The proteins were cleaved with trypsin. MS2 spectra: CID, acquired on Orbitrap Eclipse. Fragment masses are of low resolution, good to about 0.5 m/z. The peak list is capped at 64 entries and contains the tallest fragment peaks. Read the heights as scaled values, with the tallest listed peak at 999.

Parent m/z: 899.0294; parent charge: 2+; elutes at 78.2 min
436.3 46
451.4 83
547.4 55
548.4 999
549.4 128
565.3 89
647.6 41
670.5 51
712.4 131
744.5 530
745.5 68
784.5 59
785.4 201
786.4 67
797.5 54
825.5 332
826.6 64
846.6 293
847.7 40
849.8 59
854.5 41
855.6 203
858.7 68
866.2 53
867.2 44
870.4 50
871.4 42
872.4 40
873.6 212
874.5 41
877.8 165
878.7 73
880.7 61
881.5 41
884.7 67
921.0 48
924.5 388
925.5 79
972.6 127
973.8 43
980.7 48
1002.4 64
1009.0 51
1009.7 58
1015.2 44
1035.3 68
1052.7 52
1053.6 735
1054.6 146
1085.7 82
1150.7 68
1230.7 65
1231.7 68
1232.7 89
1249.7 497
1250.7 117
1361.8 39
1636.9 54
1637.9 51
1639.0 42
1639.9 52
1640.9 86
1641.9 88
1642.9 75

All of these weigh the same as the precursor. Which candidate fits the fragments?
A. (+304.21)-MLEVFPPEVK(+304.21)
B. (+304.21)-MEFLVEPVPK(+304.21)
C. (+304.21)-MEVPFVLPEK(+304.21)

It's B: (+304.21)-MEFLVEPVPK(+304.21). Matched b and y ions stand at 6 for A, 17 for B and 5 for C.

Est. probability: 99%
Ions assigned:
436.3	b1
451.4	y1
547.4	b2-H2O
548.4	y2
549.4	y2+i
565.3	b2
647.6	y3
712.4	b3
744.5	y4
745.5	y4+i
797.5	a4
825.5	b4
826.6	b4+i
855.6	y5-H2O
873.6	y5
874.5	y5+i
924.5	b5
925.5	b5+i
972.6	y6
973.8	y6+i
1053.6	b6
1054.6	b6+i
1085.7	y7
1150.7	b7
1231.7	b8-H2O
1232.7	y8
1249.7	b8
1250.7	b8+i
1361.8	y9